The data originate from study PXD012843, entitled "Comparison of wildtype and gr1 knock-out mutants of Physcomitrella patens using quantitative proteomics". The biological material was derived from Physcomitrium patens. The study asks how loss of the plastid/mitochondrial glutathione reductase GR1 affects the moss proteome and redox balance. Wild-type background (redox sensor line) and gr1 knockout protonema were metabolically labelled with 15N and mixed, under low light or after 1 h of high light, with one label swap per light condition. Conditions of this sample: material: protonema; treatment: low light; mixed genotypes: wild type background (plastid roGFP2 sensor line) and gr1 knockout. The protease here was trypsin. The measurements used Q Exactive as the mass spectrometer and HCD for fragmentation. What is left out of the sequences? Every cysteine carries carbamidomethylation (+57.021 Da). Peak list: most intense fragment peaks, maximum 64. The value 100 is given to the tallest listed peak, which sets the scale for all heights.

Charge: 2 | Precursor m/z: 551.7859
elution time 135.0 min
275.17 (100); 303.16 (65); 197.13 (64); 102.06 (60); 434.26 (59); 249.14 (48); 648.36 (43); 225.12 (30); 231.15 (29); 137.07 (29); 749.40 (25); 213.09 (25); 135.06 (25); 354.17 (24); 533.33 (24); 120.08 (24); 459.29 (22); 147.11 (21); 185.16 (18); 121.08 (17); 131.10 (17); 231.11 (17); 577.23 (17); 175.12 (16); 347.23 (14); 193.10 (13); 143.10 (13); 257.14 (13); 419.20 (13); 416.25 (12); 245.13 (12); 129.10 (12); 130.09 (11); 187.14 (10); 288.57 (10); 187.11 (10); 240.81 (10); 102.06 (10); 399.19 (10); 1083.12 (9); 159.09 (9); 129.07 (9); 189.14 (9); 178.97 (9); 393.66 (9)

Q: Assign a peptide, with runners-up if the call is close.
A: [Gln->pyro-Glu]-QLETDVSSLK
How sure: 99%

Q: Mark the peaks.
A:
102.06 → imm. E
129.10 → y1-H2O+
130.09 → y1-NH3+
147.11 → y1+
197.13 → a2+
225.12 → b2+
347.23 → y3+
354.17 → b3+
416.25 → y4-H2O+
434.26 → y4+
533.33 → y5+
648.36 → y6+
749.40 → y7+

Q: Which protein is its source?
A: NAD-dependent epimerase/dehydratase domain-containing protein (LOC112294838, A9SNN0), residues 152 to 161; number of other genes with the same peptide: 2.